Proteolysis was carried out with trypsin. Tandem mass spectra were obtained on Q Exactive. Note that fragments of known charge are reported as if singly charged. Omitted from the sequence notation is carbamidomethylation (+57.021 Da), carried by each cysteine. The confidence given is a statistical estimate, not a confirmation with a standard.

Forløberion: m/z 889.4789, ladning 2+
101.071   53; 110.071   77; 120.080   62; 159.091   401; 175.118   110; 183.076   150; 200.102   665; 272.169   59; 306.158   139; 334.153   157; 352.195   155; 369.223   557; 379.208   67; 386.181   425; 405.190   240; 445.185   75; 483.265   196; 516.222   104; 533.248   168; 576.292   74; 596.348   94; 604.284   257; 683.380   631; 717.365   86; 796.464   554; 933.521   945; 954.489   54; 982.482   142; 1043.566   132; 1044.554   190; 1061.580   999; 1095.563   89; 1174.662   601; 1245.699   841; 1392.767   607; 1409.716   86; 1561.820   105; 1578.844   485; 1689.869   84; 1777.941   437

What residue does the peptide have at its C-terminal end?
Arginine (R).

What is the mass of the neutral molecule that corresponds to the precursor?
Using (m/z − 1.00728) × 2, the mass is 1776.943 Da.

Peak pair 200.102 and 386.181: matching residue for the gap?
It works out to 186.079, which fits tryptophan (W) (residue mass 186.079).

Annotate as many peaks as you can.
[(175.12, "y1 +R"), (272.17, "y2 +P"), (369.22, "y3 +P"), (483.27, "y4 +N"), (596.35, "y5 +L"), (683.38, "y6 +S"), (796.46, "y7 +I"), (933.52, "y8 +H"), (1061.58, "y9 +Q"), (1174.66, "y10 +I"), (1245.70, "y11 +A"), (1392.77, "y12 +F"), (1578.84, "y13 +W"), (200.10, "b2 +AQ"), (386.18, "b3 +W"), (533.25, "b4 +F"), (604.28, "b5 +A"), (717.37, "b6 +I"), (982.48, "b8 +QH"), (1095.56, "b9 +I"), (1409.72, "b12 +SLN"), (352.20, "y3-NH3"), (1043.57, "y9-H2O"), (1044.55, "y9-NH3"), (1561.82, "y13-NH3"), (1689.87, "y14-NH3"), (183.08, "b2-NH3"), (516.22, "b4-NH3"), (576.29, "a5"), (954.49, "a8"), (1777.94, "precursor"), (306.16, "int WF-CO"), (334.15, "int WF"), (379.21, "int IQH"), (405.19, "int WFA"), (101.07, "Imm-Q"), (110.07, "Imm-H"), (120.08, "Imm-F"), (159.09, "Imm-W")]

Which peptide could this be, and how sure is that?
AQWFAIQHISLNPPR (very strong)

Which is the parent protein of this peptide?
Eosinophil cationic protein (RNASE3, P12724), residues 35 to 49.

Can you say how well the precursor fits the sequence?
With a calculated m/z of 889.4785, the error comes to +0.5 ppm.